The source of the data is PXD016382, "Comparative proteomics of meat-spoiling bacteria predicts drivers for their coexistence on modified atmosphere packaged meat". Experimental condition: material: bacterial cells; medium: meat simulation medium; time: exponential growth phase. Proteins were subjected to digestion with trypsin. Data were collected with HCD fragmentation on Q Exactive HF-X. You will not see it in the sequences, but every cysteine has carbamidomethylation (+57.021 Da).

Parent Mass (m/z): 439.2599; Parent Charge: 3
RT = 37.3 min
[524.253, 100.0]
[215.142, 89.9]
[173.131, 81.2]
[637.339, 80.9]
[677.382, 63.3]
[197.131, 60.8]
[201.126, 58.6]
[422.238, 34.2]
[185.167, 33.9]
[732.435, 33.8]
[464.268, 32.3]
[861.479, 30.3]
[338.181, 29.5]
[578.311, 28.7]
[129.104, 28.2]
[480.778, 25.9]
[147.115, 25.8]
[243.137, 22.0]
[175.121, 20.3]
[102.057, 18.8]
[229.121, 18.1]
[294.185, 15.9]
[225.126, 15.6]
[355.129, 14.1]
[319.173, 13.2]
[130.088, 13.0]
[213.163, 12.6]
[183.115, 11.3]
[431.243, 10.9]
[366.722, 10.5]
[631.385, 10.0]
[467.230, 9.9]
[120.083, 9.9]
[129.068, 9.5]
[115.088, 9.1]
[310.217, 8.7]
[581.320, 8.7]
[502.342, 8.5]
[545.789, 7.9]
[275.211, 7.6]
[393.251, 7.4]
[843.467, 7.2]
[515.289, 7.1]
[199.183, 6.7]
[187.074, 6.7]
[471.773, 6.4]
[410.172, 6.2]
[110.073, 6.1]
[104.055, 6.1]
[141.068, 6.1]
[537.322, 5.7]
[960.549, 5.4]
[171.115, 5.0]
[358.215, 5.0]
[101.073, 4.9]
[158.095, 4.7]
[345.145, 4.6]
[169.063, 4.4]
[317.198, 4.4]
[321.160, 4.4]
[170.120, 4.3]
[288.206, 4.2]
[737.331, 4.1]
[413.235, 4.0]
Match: ELIVETENLKK
Conf.: near certain, 99%
Not ruled out: none close
Formula: C58H102N14O20
Calculated monoisotopic mass: 1314.7395 Da
Precursor error: +14.0 ppm
Matched intensity: 33%
Source protein: Serine--tRNA ligase (serS, A0AAW8RA39)
Protein positions: 40-50
Taxon: Carnobacterium divergens
Measured neutral mass: 1314.758 Da
Order not shown by the fragments: E1-L2, N8-L9
What each peak is:
- a1, 102.057
- y1-H2O, 129.104
- y1-NH3, 130.088
- y1, 147.115
- a2, 215.142
- b2-H2O, 225.126
- b2, 243.137
- y2, 275.211
- int(TEN), 345.145
- y6++, 366.722
- y7-H2O++, 422.238
- y7++, 431.243
- y8-H2O++, 471.773
- y8++, 480.778
- y4, 502.342
- y9++, 537.322
- y5, 631.385
- y6, 732.435
- y7-H2O, 843.467
- y7, 861.479
- y8, 960.549